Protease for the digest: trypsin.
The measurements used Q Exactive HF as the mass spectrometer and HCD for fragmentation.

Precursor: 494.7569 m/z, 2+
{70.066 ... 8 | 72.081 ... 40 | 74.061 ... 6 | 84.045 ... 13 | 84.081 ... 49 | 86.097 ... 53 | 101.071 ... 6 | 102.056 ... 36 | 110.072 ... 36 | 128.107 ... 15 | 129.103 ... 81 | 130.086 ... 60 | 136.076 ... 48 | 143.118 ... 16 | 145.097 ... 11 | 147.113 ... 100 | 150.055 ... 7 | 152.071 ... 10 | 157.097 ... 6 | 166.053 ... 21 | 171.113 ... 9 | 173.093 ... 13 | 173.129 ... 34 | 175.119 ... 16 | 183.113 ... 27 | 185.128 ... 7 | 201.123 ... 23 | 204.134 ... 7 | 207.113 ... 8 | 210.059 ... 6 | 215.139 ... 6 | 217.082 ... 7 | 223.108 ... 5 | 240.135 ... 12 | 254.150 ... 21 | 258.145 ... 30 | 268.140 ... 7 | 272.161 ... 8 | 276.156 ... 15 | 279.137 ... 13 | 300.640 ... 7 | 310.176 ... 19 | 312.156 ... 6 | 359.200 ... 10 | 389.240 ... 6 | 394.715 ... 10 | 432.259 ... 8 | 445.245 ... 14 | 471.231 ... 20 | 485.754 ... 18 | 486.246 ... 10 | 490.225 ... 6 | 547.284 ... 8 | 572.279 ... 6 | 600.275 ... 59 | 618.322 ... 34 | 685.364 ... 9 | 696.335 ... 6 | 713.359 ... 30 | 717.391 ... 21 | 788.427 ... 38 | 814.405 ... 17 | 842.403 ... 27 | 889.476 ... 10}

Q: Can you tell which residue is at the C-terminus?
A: Lysine, i.e. K.

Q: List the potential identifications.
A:
1. QRADELEK, very strong, 98%

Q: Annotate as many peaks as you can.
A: 84.045 -> E-H2O immonium; 84.081 -> K-NH3 immonium; 86.097 -> L/I immonium; 101.071 -> a1; 102.056 -> E immonium; 129.103 -> y1-H2O; 130.086 -> y1-NH3; 147.113 -> y1; 258.145 -> y2-H2O; 268.140 -> b2-NH3; 276.156 -> y2; 300.640 -> b5++; 389.240 -> y3; 471.231 -> b4; 485.754 -> precursor-H2O++; 486.246 -> precursor-NH3++; 572.279 -> a5; 600.275 -> b5; 685.364 -> a6; 696.335 -> b6-NH3; 713.359 -> b6; 814.405 -> a7; 842.403 -> b7
Probably mixed in: VTAVADREK/2 at m/z 494.78, with 201.123 -> b2; 272.161 -> b3; 432.259 -> y3; 547.284 -> y4; 618.322 -> y5; 717.391 -> y6; 788.427 -> y7; 889.476 -> y8